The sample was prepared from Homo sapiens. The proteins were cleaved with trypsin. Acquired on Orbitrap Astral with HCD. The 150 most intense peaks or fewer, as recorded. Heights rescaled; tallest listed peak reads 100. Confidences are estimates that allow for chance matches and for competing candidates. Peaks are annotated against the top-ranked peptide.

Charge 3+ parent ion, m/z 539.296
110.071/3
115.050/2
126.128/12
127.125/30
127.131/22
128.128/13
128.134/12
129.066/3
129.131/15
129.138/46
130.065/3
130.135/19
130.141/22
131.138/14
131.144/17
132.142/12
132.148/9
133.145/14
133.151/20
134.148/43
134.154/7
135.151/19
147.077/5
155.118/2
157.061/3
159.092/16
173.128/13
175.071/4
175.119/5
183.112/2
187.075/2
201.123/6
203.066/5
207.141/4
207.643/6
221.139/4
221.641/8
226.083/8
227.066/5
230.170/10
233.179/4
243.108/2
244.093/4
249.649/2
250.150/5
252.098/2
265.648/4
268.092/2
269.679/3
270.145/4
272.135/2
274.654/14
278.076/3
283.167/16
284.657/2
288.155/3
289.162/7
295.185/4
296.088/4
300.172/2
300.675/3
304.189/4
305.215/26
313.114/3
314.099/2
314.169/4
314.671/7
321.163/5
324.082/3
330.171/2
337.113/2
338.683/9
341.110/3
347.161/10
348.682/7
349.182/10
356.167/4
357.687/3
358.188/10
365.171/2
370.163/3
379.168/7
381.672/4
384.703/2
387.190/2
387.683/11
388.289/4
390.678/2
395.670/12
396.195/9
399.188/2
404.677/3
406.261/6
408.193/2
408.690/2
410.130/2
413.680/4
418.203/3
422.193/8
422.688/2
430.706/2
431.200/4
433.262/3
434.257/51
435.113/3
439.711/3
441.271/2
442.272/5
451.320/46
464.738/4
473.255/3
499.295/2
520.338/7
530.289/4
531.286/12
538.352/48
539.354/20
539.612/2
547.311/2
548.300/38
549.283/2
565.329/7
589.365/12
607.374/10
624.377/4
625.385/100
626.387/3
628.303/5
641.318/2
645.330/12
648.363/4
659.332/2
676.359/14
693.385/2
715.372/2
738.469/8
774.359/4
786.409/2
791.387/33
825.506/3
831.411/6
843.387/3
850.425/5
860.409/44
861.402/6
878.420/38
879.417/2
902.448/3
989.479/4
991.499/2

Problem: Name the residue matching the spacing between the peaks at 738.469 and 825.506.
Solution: Measured gap 87.037 versus residue mass 87.032: a match to serine (S).

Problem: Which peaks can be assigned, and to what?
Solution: [(126.128, "reporter ion"), (127.125, "reporter ion"), (127.131, "reporter ion"), (128.128, "reporter ion"), (128.134, "reporter ion"), (129.131, "reporter ion"), (129.138, "reporter ion"), (130.135, "reporter ion"), (130.141, "reporter ion"), (131.138, "reporter ion"), (131.144, "reporter ion"), (132.142, "reporter ion"), (132.148, "reporter ion"), (133.145, "reporter ion"), (133.151, "reporter ion"), (134.148, "reporter ion"), (134.154, "reporter ion"), (135.151, "reporter ion"), (147.077, "internal SS-CO"), (157.061, "internal SS-H2O"), (173.128, "internal SI-CO"), (175.071, "internal SS"), (183.112, "internal SI-H2O"), (201.123, "internal SI"), (203.066, "internal DS"), (243.108, "internal NQ"), (244.093, "internal QD"), (269.679, "y2++"), (270.145, "internal SIS-H2O"), (288.155, "internal SIS"), (304.189, "y3-H2O++"), (305.215, "whole tag"), (406.261, "a1"), (434.257, "b1"), (451.320, "y1"), (520.338, "y2-H2O"), (530.289, "b2-H2O"), (548.300, "b2"), (607.374, "y3-H2O"), (625.385, "y3"), (626.387, "y3 iso1"), (648.363, "a3"), (659.332, "b3-NH3"), (676.359, "b3"), (738.469, "y4"), (774.359, "b4-NH3"), (791.387, "b4"), (825.506, "y5"), (850.425, "a5"), (860.409, "b5-H2O"), (878.420, "b5"), (879.417, "b5 iso1"), (991.499, "b6")]

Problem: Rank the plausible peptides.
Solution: {"(tmtpro)-ENQDSISSK(tmtpro)": "confident"}

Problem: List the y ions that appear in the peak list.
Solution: y1, y2, y3, y4 and y5.